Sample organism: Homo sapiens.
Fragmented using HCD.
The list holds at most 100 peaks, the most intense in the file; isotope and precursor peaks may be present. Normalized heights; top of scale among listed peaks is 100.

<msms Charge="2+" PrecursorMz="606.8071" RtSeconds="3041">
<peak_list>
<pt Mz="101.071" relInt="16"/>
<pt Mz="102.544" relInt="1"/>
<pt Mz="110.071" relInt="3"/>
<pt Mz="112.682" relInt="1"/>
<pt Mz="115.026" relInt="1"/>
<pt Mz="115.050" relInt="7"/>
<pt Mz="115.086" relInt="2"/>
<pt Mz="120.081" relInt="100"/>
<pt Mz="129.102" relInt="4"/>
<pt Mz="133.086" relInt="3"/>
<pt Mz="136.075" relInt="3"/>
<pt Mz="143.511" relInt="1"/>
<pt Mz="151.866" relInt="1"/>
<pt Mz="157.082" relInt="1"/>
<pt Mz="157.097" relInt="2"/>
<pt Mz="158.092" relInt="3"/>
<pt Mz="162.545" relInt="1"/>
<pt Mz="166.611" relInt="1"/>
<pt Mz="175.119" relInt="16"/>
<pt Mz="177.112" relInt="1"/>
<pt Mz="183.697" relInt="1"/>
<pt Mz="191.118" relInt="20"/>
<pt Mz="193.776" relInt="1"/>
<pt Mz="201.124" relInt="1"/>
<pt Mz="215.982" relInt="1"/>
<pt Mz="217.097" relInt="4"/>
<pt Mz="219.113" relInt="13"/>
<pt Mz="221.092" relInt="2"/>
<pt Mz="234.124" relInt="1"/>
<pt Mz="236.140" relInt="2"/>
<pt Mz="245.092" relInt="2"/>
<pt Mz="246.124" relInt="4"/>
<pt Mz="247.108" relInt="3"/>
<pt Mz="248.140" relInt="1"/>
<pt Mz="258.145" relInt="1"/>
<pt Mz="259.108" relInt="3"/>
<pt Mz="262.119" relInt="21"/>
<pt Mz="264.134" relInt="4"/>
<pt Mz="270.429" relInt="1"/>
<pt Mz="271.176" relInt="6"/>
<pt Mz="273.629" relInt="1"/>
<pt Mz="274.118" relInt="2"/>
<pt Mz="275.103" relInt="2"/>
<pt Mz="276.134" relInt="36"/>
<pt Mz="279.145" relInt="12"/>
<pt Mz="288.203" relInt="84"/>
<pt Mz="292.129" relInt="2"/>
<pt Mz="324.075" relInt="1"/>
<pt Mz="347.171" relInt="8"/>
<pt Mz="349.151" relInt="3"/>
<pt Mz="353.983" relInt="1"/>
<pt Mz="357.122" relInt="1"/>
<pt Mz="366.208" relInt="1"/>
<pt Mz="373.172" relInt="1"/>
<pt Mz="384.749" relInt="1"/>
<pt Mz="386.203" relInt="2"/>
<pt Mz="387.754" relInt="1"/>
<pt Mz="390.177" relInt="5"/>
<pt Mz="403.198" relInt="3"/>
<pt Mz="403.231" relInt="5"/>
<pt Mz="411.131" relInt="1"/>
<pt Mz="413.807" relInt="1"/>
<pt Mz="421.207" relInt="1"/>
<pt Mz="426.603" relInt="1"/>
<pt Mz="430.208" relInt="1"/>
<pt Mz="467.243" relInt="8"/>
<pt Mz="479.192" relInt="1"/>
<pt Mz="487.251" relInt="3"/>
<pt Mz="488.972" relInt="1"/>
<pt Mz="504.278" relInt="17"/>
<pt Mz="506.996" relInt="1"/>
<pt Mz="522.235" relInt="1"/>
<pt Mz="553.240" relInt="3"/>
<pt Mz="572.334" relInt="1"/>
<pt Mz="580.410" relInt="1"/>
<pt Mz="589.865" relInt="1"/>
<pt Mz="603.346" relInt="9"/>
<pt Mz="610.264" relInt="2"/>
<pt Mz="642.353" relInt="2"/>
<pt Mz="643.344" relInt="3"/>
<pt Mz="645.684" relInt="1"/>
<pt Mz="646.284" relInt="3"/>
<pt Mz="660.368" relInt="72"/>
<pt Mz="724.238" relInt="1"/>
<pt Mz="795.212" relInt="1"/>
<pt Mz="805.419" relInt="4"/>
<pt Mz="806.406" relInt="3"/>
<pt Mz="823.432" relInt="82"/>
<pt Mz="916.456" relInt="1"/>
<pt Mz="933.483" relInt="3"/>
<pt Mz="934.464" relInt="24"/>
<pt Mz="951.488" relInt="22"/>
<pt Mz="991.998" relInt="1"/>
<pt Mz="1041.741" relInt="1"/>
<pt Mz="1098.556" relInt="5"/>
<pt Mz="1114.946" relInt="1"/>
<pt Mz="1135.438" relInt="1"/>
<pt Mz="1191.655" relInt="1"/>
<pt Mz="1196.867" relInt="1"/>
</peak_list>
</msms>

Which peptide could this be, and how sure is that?
[+43.0058]-AFQYGVTDLR
Chance of being right: 99%

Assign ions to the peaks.
120.081: imm(F), 288.203: y2, 823.432: y7, 660.368: y6, 276.134: FQ internal, 934.464: y8-17, 951.488: y8, 262.119: b2, 504.278: y4, 101.071: imm(Q), 175.119: y1, 603.346: y5, 467.243: y8-18^2+, 115.050: b1, 271.176: y2-17, 1098.556: y9, 403.231: y3, 390.177: b3, 129.102: GV-28 internal, 264.134: QY-28 internal, 805.419: y7-18, 487.251: y4-17, 933.483: y8-18, 136.075: imm(Y), 553.240: b4, 158.092: y1-17, 643.344: y6-17, 806.406: y7-17, 349.151: QYG internal, 292.129: QY internal, 386.203: y3-17, 157.097: GV internal, 610.264: b5, 221.092: YG internal, 642.353: y6-18, 248.140: FQ-28 internal, 421.207: YGVT internal, 373.172: GVTD internal, 201.124: VT internal, 258.145: GVT internal, 234.124: a2

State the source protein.
Myosin-binding protein C, cardiac-type (MYBPC3, Q14896), residues 337 to 346.

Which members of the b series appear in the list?
b1, b2, b3, b4 and b5.